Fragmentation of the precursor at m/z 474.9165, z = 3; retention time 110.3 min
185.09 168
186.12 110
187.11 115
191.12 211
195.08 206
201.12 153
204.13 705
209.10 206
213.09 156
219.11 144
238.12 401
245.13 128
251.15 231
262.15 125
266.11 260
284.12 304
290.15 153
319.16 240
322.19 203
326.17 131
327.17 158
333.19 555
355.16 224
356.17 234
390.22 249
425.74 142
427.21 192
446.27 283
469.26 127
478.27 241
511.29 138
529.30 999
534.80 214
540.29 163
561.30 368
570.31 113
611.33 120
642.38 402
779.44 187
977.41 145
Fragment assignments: 204.13 = y2 +GK; 319.16 = y3 +D; 529.30 = y5 +PL; 642.38 = y6 +L; 779.44 = y7 +H; 390.22 = y7^2; 425.74 = y8^2 +A; 534.80 = y10^2 +AF; 570.31 = y11^2 +A; 213.09 = b2 +(-18.01)-ET; 284.12 = b3 +A; 355.16 = b4 +A; 186.12 = y2-H2O; 187.11 = y2-NH3; 511.29 = y5-H2O; 195.08 = b2-H2O; 266.11 = b3-H2O; 185.09 = a2; 327.17 = a4; 191.12 = int AF-CO; 209.10 = int AH; 219.11 = int AF; 251.15 = int HL; 290.15 = int AAF; 322.19 = int AHL; 326.17 = int PLD; 356.17 = int FAH; 427.21 = int AFAH; 469.26 = int FAHL
Suggested sequence: (-18.01)-ETAAAFAHLPLDGK
Est. probability: 75%
Neutral mass: 1421.728 Da

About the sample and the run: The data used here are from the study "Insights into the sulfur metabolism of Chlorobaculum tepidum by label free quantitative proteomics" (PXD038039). This sample is of Chlorobaculum tepidum TLS origin. Recorded for this sample: material: whole cell lysate; time: 40 hours post incubation. Digestion protease: trypsin. Fragment ions were generated by HCD.